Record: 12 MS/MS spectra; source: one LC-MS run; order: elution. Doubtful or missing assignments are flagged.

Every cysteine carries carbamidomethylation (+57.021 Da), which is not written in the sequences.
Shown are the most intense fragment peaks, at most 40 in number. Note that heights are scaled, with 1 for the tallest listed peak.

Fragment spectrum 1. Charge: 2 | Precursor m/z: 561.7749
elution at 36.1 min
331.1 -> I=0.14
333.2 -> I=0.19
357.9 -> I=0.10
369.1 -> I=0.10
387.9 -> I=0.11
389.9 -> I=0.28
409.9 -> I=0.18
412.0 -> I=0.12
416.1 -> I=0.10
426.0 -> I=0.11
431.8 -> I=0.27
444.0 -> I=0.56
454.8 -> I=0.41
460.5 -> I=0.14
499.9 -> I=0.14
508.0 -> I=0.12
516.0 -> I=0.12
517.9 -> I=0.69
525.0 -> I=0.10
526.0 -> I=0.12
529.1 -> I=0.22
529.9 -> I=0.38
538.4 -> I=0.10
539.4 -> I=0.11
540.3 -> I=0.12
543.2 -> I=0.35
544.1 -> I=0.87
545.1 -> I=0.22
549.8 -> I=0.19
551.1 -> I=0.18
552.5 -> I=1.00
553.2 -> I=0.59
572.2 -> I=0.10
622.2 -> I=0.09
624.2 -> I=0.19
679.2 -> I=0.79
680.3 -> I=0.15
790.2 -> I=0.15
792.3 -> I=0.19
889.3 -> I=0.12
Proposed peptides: {"DSQIGAW[Dioxidation]VSK": "90%"}
Intensity explained: 37%
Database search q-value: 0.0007
Order taken from the database: D1-Q3, S9-K10
Fragment assignments:
b_3+ 331.1
y_3+ 333.2
a_4+ 416.1
b_4+ 444.0
y_4+ 551.1
parent-H2O++ 552.5
b_6+ 572.2
y_5+ 622.2
y_6+ 679.2
y_6+ isotope 680.3
b_7+ 790.2
y_7+ 792.3
b_8+ 889.3

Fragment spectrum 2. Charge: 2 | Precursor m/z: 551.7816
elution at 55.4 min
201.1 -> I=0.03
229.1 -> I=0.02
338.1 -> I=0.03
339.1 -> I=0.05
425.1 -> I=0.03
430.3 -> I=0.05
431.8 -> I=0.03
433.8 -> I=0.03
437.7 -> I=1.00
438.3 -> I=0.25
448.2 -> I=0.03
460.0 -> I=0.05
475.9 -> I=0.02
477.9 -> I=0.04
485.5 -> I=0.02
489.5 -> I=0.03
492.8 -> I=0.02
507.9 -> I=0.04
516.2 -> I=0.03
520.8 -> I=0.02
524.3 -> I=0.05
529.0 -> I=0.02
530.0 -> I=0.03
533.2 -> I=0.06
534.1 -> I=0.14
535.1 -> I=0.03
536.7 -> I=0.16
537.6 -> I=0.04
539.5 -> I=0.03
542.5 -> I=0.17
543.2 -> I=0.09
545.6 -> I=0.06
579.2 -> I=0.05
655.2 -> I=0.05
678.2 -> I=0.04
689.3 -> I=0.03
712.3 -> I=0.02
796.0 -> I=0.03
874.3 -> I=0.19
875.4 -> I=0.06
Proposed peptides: {"DIPVVMDSAR": "75%"}
Fragment assignments:
a_2+ 201.1
b_4+ 425.1
y_8++ 437.7
y_4+ 448.2
b_5+ 524.3
parent-H2O++ 542.5
y_5+ 579.2
b_6+ 655.2
y_6+ 678.2
y_8+ 874.3
y_8+ isotope 875.4

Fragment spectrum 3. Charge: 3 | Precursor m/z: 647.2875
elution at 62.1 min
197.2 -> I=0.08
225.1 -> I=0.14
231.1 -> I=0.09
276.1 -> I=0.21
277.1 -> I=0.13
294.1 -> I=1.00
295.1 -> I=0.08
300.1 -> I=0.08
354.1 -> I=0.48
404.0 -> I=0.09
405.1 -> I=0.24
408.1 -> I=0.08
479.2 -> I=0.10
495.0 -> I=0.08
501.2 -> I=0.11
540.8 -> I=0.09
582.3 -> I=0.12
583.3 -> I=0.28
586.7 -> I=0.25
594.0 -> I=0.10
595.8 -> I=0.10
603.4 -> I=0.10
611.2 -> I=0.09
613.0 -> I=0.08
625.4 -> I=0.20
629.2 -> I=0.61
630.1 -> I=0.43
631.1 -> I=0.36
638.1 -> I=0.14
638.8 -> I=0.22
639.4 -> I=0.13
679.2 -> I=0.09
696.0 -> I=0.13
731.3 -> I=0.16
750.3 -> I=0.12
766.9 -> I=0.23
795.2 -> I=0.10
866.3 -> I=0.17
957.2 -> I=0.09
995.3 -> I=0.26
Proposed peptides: {"[Delta:H(2)C(2)]-HM[Oxidation]NADTDYSIAEAAFNK": "35%"}
Fragment assignments:
y_3+ or b_3-NH3+ 408.1
y_4+ 479.2
a_5+ 583.3
b_10++ 595.8
b_5+ 611.2
y_6+ 679.2
b_12++ 696.0
b_13++ 731.3
y_7+ 750.3
b_14++ 766.9

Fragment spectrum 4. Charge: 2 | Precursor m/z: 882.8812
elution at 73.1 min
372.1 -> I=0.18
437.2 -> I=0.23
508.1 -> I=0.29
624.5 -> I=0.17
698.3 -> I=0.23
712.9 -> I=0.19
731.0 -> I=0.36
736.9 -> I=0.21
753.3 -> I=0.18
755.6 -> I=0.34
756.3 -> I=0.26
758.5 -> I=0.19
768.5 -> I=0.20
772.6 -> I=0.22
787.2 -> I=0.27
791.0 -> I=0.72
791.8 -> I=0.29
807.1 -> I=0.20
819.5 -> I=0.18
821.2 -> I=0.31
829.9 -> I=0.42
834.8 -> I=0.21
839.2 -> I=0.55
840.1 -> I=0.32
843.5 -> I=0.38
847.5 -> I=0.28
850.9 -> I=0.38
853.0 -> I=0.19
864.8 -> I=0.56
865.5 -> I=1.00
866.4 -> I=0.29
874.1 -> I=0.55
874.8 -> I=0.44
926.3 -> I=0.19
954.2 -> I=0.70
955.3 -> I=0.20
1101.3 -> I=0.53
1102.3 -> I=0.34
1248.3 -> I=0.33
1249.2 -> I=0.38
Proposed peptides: {"ALANFM[Oxidation]FDSDEAM[Dioxidation]VR": "85%"}
Intensity explained: 40%
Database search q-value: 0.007
Order taken from the database: A3-N4, S9-E11, M13-R15
Fragment assignments:
y_3+ 437.2
y_4+ 508.1
y_11++ 698.3
y_13++ 791.0
y_7+ 839.2
y_7+ isotope 840.1
y_14++ 847.5
parent-H2O++ 874.1
b_8+ 926.3
y_8+ 954.2
y_8+ isotope 955.3
y_9+ 1101.3
y_9+ isotope 1102.3
y_10+ 1248.3

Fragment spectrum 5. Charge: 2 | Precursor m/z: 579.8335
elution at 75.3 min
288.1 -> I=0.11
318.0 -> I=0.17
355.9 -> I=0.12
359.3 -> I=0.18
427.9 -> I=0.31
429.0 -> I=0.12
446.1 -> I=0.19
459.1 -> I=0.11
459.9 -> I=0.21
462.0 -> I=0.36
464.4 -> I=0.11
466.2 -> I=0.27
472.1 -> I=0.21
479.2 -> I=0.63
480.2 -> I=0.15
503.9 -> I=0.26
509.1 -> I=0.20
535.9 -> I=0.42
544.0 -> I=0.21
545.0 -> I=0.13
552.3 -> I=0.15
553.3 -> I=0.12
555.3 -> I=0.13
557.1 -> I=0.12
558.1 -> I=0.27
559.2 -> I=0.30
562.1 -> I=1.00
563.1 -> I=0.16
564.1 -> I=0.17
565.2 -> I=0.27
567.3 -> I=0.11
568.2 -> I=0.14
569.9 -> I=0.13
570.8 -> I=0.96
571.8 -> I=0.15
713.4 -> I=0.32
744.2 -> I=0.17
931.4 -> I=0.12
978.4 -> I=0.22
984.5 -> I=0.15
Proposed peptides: {"INW[Dioxidation]QLLAIR": "90%"}
Intensity explained: 29%
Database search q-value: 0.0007
Order taken from the database: I1-N2, Q4-L5
Fragment assignments:
y_2+ 288.1
y_3+ 359.3
b_3+ 446.1
y_7++ 466.2
y_4+ 472.1
b_4-NH3+ 557.1
y_5-NH3+ 568.2
parent-H2O++ 570.8
y_6+ 713.4
y_7+ 931.4
b_8+ 984.5

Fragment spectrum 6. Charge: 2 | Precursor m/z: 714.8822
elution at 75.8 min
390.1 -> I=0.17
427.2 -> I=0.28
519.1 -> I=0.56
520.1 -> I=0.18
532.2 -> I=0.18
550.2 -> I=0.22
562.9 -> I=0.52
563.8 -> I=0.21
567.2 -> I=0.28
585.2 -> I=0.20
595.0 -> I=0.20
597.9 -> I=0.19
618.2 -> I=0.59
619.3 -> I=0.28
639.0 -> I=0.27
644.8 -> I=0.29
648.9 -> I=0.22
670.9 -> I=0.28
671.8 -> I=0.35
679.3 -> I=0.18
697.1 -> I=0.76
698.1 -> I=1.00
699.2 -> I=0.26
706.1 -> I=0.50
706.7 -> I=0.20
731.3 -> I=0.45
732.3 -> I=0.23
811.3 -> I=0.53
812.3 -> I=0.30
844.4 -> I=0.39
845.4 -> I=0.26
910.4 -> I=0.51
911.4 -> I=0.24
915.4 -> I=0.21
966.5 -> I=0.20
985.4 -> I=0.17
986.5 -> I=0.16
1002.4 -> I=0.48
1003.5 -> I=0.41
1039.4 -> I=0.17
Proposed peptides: {"[Delta:H(2)C(2)]-ASEISALIVEEGGK": "70%"}
Fragment assignments:
y_4+ 390.1
b_4+ 427.2
y_5+ 519.1
y_5+ isotope 520.1
b_6-H2O+ 567.2
b_6+ 585.2
y_6+ 618.2
y_6+ isotope 619.3
parent-H2O++ 706.1
y_7+ 731.3
y_7+ isotope 732.3
b_8+ 811.3
b_8+ isotope 812.3
y_8+ 844.4
y_8+ isotope 845.4
b_9+ 910.4
b_9+ isotope 911.4
y_9+ 915.4
y_10-NH3+ 985.4
y_10+ 1002.4
b_10+ 1039.4

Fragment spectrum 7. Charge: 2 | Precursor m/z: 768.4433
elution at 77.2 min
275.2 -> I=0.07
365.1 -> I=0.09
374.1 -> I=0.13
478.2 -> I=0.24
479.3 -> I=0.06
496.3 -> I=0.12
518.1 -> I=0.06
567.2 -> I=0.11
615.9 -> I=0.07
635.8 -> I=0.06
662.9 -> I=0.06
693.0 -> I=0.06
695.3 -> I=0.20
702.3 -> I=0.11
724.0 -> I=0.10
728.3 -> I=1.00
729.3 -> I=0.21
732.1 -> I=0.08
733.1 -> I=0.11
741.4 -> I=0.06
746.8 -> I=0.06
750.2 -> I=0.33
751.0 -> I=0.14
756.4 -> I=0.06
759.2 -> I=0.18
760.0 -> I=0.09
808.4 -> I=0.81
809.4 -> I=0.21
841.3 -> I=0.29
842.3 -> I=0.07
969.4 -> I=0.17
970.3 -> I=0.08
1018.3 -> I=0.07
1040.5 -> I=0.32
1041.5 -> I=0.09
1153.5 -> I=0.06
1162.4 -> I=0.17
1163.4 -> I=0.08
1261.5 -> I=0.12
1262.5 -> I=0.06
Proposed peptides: {"[Delta:H(2)C(2)]-LAATIAQLPDQIGAK": "85%"}
Intensity explained: 70%
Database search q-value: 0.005
Order taken from the database: L1-T4, P9-I12, G13-K15
Fragment assignments:
y_3+ 275.2
b_4-H2O+ 365.1
b_5-H2O+ 478.2
b_5-H2O+ isotope 479.3
b_5+ 496.3
b_6+ 567.2
b_7+ 695.3
y_7+ 728.3
y_7+ isotope 729.3
parent-H2O++ 759.2
b_8+ 808.4
b_8+ isotope 809.4
y_8+ 841.3
y_8+ isotope 842.3
y_9+ 969.4
y_9+ isotope 970.3
y_10+ 1040.5
y_10+ isotope 1041.5
y_11+ 1153.5
b_12+ 1261.5
b_12+ isotope 1262.5

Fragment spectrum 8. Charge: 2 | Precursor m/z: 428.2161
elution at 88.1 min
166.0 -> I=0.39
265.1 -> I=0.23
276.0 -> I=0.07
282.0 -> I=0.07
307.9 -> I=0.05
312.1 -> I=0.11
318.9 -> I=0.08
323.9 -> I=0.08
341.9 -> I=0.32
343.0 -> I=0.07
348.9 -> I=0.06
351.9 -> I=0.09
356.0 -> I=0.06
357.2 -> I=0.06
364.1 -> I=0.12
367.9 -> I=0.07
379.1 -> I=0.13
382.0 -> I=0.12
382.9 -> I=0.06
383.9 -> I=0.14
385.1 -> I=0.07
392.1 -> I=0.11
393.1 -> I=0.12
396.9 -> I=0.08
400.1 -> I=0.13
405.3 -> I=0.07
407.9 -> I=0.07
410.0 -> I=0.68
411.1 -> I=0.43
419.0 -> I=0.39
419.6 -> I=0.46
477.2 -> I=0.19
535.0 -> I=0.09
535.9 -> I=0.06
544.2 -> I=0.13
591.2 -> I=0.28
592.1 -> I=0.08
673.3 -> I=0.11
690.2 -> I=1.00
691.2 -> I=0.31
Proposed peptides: {"AYELNVF": "95%"}
Intensity explained: 45%
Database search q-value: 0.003
Order taken from the database: A1-E3
Fragment assignments:
y_1+ 166.0
y_2+ 265.1
b_3+ 364.1
y_3+ 379.1
parent-H2O++ 419.0
b_4+ 477.2
b_5+ 591.2
b_5+ isotope 592.1
b_6-NH3+ 673.3
b_6+ 690.2
b_6+ isotope 691.2

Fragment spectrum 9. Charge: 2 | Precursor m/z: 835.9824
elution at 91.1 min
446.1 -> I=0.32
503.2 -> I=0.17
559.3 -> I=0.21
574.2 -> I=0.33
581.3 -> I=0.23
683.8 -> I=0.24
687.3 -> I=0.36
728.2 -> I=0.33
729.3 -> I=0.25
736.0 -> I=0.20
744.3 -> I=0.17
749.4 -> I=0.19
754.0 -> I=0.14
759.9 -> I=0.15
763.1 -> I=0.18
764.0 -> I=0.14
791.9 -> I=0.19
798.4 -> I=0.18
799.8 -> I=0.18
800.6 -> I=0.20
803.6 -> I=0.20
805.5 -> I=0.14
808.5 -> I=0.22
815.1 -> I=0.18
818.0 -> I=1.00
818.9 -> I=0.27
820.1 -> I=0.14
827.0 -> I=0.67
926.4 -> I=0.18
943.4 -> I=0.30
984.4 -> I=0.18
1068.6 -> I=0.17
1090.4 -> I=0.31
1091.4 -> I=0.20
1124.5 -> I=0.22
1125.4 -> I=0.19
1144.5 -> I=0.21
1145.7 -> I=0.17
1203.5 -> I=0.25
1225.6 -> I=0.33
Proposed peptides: {"[Delta:H(2)C(2)]-LQTVLFQQQLGTLR": "85%"}
Intensity explained: 39%
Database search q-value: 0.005
Order taken from the database: L1-V4, G11-R14
Fragment assignments:
y_4+ 446.1
y_5+ 559.3
b_5+ 581.3
y_6+ 687.3
b_6+ 728.2
parent-H2O++ 827.0
y_8-NH3+ 926.4
y_8+ 943.4
b_8+ 984.4
y_9+ 1090.4
y_9+ isotope 1091.4
y_10+ 1203.5
b_10+ 1225.6

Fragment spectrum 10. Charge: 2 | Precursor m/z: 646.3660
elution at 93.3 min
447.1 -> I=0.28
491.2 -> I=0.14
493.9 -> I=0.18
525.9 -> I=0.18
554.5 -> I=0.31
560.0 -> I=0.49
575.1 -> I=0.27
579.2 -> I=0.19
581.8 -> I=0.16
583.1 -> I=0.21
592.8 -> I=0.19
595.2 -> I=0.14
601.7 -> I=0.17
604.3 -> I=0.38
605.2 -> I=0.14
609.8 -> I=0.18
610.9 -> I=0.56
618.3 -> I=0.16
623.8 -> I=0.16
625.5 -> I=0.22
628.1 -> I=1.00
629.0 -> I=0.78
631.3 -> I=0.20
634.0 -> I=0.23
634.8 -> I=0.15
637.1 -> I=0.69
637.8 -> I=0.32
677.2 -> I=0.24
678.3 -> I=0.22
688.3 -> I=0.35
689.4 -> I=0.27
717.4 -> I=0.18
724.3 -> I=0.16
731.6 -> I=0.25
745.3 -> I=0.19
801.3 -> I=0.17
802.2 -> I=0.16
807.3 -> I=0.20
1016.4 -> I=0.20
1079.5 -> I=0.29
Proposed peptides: {"VIDYLIDLATR": "98%"}
Intensity explained: 26%
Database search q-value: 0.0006
Order taken from the database: V1-I2, D3-Y4, D7-A9, T10-R11
Fragment assignments:
b_4+ 491.2
y_5+ 575.1
b_5+ 604.3
b_5+ isotope 605.2
parent-H2O++ 637.1
y_6+ 688.3
b_6+ 717.4
y_7+ 801.3
b_9+ 1016.4
y_9+ 1079.5

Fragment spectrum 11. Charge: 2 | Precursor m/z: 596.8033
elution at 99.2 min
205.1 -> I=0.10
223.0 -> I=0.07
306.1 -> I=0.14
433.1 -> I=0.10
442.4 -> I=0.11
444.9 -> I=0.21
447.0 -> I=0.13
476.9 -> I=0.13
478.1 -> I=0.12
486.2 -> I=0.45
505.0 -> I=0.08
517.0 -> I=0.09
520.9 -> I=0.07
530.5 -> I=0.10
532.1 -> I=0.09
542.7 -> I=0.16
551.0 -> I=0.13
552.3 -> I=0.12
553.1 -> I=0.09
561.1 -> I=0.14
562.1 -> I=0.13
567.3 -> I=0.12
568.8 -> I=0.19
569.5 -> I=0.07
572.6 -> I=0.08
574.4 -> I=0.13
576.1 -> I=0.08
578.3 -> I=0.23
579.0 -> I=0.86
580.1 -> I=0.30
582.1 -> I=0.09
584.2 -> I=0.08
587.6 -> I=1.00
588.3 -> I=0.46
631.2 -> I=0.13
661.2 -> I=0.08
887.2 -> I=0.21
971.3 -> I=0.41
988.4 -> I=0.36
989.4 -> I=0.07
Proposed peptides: {"SPSLFVNAATW": "50%"}
Fragment assignments:
y_1+ 205.1
y_2+ 306.1
b_5+ 532.1
parent-H2O++ 587.6
b_6+ 631.2
y_6+ 661.2
b_9+ 887.2
b_10-NH3+ 971.3
b_10+ 988.4
b_10+ isotope 989.4

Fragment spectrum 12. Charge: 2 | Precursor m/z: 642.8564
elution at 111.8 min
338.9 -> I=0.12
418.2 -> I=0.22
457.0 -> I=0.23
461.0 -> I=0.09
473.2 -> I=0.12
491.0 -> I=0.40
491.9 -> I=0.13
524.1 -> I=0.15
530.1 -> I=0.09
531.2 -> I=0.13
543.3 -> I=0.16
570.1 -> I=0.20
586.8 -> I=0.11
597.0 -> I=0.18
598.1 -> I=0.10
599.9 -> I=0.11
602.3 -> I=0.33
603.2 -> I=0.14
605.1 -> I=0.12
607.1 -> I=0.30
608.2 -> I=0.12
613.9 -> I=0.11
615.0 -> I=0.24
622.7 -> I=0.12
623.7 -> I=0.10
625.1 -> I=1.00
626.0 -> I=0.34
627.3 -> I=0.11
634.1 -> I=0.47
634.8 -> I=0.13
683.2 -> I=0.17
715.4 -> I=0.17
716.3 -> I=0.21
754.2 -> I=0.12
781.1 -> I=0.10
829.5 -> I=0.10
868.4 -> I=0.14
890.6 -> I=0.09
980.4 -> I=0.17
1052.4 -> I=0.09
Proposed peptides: {"[Delta:H(2)C(2)]-DADELLAILASK": "85%"}
Intensity explained: 31%
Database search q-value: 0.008
Order taken from the database: D1-E4, A10-K12
Fragment assignments:
y_4+ 418.2
b_4+ 457.0
y_5+ 531.2
b_5+ 570.1
y_6+ 602.3
y_6+ isotope 603.2
parent-H2O++ 634.1
b_6+ 683.2
y_7+ 715.4
b_7+ 754.2
b_9+ 980.4

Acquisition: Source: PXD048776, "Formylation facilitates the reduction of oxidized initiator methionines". The biological material was derived from Escherichia coli. Sample conditions: method: C18 nanoLC, Orbitrap Fusion Lumos, positive mode, DDA CID. The digestion used trypsin. Fragmentation used: CID. MS2 resolution: low (0.5 m/z tolerance).